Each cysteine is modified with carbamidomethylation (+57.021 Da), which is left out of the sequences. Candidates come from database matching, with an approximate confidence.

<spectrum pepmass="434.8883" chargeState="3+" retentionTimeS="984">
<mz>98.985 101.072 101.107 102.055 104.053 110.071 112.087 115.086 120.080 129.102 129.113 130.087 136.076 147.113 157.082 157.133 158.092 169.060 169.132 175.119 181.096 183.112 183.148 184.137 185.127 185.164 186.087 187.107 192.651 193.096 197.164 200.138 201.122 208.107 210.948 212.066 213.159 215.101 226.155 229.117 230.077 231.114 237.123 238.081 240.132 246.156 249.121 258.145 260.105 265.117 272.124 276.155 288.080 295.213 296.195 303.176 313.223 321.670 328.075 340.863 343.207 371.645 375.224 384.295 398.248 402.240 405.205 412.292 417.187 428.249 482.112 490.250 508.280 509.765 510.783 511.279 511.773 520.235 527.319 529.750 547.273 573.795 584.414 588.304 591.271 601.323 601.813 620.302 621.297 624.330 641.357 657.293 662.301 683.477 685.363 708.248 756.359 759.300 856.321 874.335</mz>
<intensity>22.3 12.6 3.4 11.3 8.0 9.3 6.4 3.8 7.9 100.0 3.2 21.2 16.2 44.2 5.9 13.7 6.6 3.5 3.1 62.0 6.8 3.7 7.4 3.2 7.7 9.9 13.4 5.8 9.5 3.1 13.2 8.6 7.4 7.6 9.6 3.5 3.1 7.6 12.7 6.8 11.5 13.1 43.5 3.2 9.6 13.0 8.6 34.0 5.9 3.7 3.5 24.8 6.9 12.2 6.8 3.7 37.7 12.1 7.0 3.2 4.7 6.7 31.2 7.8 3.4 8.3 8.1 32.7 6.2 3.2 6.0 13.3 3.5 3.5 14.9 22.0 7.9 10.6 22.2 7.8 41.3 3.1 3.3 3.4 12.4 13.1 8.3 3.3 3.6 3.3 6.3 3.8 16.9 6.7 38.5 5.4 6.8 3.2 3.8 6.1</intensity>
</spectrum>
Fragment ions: y1 +K (147.11); y2 +E (276.16); y3 +V (375.22); y4 +D (490.25); y5 +G (547.27); y6 +D (662.30); b2 +KA (200.14); b3 +L (313.22); b4 +V (412.29); b5 +D (527.32); b6 +N (641.36); y1-H2O (129.10); y1-NH3 (130.09); y2-H2O (258.15); y8-NH3 (874.34); b2-NH3 (183.11); b3-H2O (295.21); b3-NH3 (296.20); b6-NH3 (624.33); a1 (101.11); a4 (384.30); GDV internal (272.12); DGD internal (288.08); imm(E) (102.06)
Ranked matches: {"KALVDNDGDVEK": "confident, 99%"}
Monoisotopic mass: 1301.6463 Da; Taxon: Frankia alni; Precursor neutral mass: 1301.643 Da; Order not fixed by the main ion series: K1-A2

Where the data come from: The sample was prepared from Frankia alni ACN14a. Recorded for this sample: strain: ACN14a. The protease used was trypsin. For these measurements the instrument was Q Exactive.